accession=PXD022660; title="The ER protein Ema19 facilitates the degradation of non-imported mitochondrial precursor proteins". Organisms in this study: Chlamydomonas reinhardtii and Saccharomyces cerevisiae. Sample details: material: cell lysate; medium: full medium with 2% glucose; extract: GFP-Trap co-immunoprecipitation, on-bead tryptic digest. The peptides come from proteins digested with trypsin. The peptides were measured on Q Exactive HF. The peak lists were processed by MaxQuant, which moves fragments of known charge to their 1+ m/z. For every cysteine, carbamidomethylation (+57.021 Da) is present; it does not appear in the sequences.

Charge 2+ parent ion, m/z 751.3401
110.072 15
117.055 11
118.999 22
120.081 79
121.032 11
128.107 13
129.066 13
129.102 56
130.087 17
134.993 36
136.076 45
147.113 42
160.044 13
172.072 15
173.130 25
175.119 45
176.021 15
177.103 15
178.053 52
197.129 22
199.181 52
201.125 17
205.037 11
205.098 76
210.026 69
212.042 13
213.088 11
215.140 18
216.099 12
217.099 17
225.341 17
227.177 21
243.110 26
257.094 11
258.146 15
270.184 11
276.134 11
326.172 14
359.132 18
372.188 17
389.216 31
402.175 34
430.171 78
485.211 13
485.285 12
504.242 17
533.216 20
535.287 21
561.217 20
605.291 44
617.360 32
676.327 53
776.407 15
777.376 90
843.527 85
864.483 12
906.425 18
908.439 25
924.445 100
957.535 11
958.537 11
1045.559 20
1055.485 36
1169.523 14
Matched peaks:
- 147.113: y1 +K
- 389.216: y3 +NQ
- 504.242: y4 +D
- 605.291: y5 +T
- 676.327: y6 +A
- 777.376: y7 +T
- 924.445: y8 +F
- 1055.485: y9 +M
- 1169.523: y10 +N
- 205.098: b2 +FG
- 276.134: b3 +A
- 129.102: y1-H2O
- 130.087: y1-NH3
- 258.146: y2-NH3
- 372.188: y3-NH3
- 430.171: b5-NH3
- 561.217: b6-NH3
- 177.103: a2
- 129.066: internal-GA
- 172.072: internal-GN
- 243.110: internal-NQ
- 120.081: imm. F
Best candidate: FGAGNMFTATDNQK
Assignment confidence: confident, 99%
Next best: -
PTMs: none
Mass error: -0.7 ppm
Matched intensity: 47%
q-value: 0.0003
Source protein: Chromo domain-containing protein 1 (CHD1, P32657)
Species: Saccharomyces cerevisiae
Residues the ladder does not order: F1-G2, N12-Q13